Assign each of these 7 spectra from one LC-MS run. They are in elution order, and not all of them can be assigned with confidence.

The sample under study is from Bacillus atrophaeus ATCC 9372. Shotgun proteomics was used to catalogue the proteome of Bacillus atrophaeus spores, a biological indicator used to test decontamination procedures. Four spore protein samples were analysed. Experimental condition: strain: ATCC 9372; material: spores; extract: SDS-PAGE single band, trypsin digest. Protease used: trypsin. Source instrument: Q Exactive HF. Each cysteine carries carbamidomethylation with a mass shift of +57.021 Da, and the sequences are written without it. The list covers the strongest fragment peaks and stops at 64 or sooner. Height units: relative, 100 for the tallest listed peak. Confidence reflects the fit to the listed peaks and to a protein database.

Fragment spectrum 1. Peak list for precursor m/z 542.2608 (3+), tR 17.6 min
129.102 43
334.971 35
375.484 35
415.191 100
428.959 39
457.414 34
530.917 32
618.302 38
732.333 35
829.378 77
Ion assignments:
| m/z | ion |
|---|---|
| 732.333 | y6+ |
| 829.378 | y7+ |
| 415.191 | y7++ |
Leading candidate: NSDKTIHPNDDVNR
Chance of being right: 0.60
Lower-ranked matches: none of these, probability 0.40
Measured neutral mass: 1623.761 Da

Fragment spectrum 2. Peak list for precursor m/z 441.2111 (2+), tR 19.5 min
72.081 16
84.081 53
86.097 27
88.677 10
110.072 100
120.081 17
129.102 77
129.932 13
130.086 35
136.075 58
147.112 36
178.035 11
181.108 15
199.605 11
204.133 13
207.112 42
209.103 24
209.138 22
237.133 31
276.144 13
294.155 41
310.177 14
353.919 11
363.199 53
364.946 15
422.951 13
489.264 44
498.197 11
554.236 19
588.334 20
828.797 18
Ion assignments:
| m/z | ion |
|---|---|
| 147.112 | y1+ |
| 310.177 | y2+ |
| 209.103 | b2+ |
| 129.102 | y1-H2O+ |
| 130.086 | y1-NH3+ |
| 554.236 | b5-H2O+ |
| 181.108 | a2+ |
| 84.081 | immonium K-NH3 |
| 110.072 | immonium H |
| 120.081 | immonium F |
| 136.075 | immonium Y |
Leading candidate: HAESFYK
Chance of being right: 0.95
Mods: none
Protein match: YaaC (BATR1942_18650, A0ABN3ZKA3)
Measured neutral mass: 880.408 Da
Stretches of unproven order: H1-A2, E3-F5

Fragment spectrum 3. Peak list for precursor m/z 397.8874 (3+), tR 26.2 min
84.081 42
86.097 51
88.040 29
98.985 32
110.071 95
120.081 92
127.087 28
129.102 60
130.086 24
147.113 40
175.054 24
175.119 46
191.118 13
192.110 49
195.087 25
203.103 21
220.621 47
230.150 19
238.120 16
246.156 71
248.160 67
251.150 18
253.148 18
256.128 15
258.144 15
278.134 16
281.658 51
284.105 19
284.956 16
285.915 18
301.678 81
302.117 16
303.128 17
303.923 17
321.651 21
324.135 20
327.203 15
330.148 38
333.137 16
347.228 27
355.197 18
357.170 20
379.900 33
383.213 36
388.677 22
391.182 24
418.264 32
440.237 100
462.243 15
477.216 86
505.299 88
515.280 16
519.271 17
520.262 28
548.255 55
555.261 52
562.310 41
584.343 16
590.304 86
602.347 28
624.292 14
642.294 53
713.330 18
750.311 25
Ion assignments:
| m/z | ion |
|---|---|
| 147.113 | y1+ |
| 248.160 | y2+ |
| 347.228 | y3+ |
| 418.264 | y4+ |
| 505.299 | y5+ |
| 253.148 | y5++ |
| 602.347 | y6+ |
| 301.678 | y6++ |
| 462.243 | b5+ |
| 519.271 | b6+ |
| 590.304 | b7+ |
| 129.102 | y1-H2O+ |
| 130.086 | y1-NH3+ |
| 230.150 | y2-H2O+ |
| 584.343 | y6-H2O+ |
| 127.087 | a2+ |
| 562.310 | a7+ |
| 238.120 | int. APS-H2O |
| 256.128 | int. APS |
| 258.144 | int. SAV |
| 355.197 | int. PSAV |
| 84.081 | immonium K-NH3 |
| 86.097 | immonium L/I |
| 110.071 | immonium H |
Leading candidate: GPLHGGAPSAVTK
Chance of being right: 0.99
Mods: none
Protein match: Citrate synthase (BATR1942_02320, A0ABM5LU94)
Measured neutral mass: 1190.640 Da
Stretches of unproven order: G1-G5

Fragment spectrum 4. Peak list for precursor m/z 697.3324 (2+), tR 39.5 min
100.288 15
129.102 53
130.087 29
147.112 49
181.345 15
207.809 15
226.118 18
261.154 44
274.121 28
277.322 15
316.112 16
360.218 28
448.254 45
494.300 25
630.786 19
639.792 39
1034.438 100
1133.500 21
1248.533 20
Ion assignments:
| m/z | ion |
|---|---|
| 147.112 | y1+ |
| 261.154 | y2+ |
| 360.218 | y3+ |
| 1034.438 | b9+ |
| 1133.500 | b10+ |
| 129.102 | y1-H2O+ |
| 130.087 | y1-NH3+ |
Leading candidate: TRCEAMGLDVNK
Chance of being right: 0.90
Mods: only the fixed ones
Protein match: Fructose-1,6-bisphosphatase (glpX, A0ABM5M2E3)
Measured neutral mass: 1392.650 Da
Stretches of unproven order: T1-D9

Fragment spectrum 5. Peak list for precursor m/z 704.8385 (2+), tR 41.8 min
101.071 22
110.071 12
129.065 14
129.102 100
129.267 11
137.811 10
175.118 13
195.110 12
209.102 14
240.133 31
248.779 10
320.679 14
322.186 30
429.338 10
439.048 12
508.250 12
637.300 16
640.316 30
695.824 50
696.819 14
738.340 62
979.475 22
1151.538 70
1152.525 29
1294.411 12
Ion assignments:
| m/z | ion |
|---|---|
| 175.118 | y1+ |
| 322.186 | y2+ |
| 508.250 | y4+ |
| 738.340 | y6+ |
| 979.475 | y8+ |
| 1151.538 | y10+ |
| 640.316 | y11++ |
| 240.133 | b2-H2O+ |
| 695.824 | precursor-H2O++ |
| 101.071 | immonium Q |
Leading candidate: EKGDQITEGEFR
Chance of being right: 0.99
Mods: none
Protein match: Membrane associate hydrolase (BATR1942_10975, A0ABM5LZ84)
Measured neutral mass: 1407.662 Da
Stretches of unproven order: G3-D4, Q5-I6, T7-E8, G9-E10

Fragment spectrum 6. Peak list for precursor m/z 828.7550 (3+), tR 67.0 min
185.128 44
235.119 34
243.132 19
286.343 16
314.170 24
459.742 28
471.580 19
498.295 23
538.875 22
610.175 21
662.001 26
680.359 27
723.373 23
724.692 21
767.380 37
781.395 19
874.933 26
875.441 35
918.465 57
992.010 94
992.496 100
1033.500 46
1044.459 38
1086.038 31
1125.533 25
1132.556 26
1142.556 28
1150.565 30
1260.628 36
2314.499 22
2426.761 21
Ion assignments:
| m/z | ion |
|---|---|
| 918.465 | y7+ |
| 459.742 | y7++ |
| 1033.500 | y8+ |
| 1132.556 | y9+ |
| 1260.628 | y11+ |
| 992.010 | y17++ |
| 1086.038 | y19++ |
| 1150.565 | y20++ |
| 767.380 | y20+++ |
| 185.128 | b2+ |
| 314.170 | b3+ |
| 235.119 | int. PH |
| 243.132 | int. EL |
Leading candidate: LAESTPHFELVGAVDHTYNQKK
Chance of being right: 0.90
Mods: none
Protein match: 4-hydroxy-tetrahydrodipicolinate reductase (dapB, A0ABM5LYF8)
Measured neutral mass: 2483.243 Da
Stretches of unproven order: L1-A2, S4-T5, P6-V11, G12-A13, H16-K22

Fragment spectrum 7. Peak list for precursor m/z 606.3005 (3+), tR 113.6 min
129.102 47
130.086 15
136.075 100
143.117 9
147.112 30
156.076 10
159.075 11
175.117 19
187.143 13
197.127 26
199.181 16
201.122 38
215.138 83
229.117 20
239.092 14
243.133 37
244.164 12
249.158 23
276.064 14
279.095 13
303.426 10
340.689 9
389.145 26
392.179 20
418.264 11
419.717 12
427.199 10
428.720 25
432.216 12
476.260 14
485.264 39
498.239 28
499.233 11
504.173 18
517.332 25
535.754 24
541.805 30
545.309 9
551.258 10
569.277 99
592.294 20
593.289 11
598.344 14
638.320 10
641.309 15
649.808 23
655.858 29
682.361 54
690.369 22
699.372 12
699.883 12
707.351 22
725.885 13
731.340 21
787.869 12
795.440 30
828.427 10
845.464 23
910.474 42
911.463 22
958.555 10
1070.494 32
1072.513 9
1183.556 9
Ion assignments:
| m/z | ion |
|---|---|
| 156.076 | y1+ |
| 427.199 | y3+ |
| 498.239 | y4+ |
| 569.277 | y5+ |
| 682.361 | y6+ |
| 795.440 | y7+ |
| 910.474 | y8+ |
| 1070.494 | y9+ |
| 535.754 | y9++ |
| 592.294 | y10++ |
| 649.808 | y11++ |
| 731.340 | y12++ |
| 787.869 | y13++ |
| 243.133 | b2+ |
| 551.258 | y5-H2O+ |
| 215.138 | a2+ |
| 201.122 | int. DL-CO |
| 229.117 | int. DL |
| 276.064 | int. CD |
| 279.095 | int. YD |
| 389.145 | int. DLC |
| 392.179 | int. LYD |
| 504.173 | int. DLCD |
| 136.075 | immonium Y |
Leading candidate: ELLYDLCDLIAARDH
Chance of being right: 0.99
Mods: only the fixed ones
Protein match: Geranyltranstransferase (BATR1942_10450, A0ABN3ZFK4)
Measured neutral mass: 1815.880 Da
Stretches of unproven order: E1-L2, R13-D14